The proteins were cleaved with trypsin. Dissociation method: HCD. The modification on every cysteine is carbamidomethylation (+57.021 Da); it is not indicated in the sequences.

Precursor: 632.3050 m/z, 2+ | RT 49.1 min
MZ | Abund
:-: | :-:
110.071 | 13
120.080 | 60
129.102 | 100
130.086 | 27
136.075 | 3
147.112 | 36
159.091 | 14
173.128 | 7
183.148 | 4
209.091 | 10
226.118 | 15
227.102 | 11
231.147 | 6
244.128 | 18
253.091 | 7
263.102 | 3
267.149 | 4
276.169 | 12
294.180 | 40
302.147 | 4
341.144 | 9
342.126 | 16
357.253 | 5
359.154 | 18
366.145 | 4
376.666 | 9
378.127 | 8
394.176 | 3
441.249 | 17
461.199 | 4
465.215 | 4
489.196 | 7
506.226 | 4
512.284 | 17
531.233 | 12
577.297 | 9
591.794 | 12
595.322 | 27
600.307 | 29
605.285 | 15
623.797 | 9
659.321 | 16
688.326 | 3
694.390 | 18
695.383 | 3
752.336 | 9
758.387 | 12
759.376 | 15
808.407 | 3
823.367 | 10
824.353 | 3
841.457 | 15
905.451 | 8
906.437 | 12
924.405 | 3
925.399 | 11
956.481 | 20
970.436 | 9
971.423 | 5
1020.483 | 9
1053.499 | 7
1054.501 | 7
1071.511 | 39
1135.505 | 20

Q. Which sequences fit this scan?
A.
* KDDFVM(+15.99)AFFK, probability 0.99

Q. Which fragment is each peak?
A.
- 147.112: y1
- 294.180: y2
- 441.249: y3
- 512.284: y4
- 659.321: y5
- 758.387: y6
- 905.451: y7
- 1020.483: y8
- 1135.505: y9
- 244.128: b2
- 359.154: b3
- 506.226: b4
- 605.285: b5
- 376.666: b6 2+
- 823.367: b7
- 970.436: b8
- 129.102: y1-H2O
- 130.086: y1-NH3
- 276.169: y2-H2O
- 595.322: y5-CH4SO
- 694.390: y6-CH4SO
- 841.457: y7-CH4SO
- 956.481: y8-CH4SO
- 1071.511: y9-CH4SO
- 226.118: b2-H2O
- 227.102: b2-NH3
- 341.144: b3-H2O
- 342.126: b3-NH3
- 489.196: b4-NH3
- 688.326: b6-CH4SO
- 906.437: b8-CH4SO
- 1053.499: b9-CH4SO
- 577.297: a5
- 600.307: parent-CH4SO 2+
- 623.797: parent-NH3 2+
- 263.102: DF internal
- 366.145: M(+15.99)AF internal
- 378.127: DDF internal
- 394.176: FVM(+15.99) internal
- 465.215: FVM(+15.99)A internal
- 120.080: immonium F
- 1054.501: b9-CH4SO M+1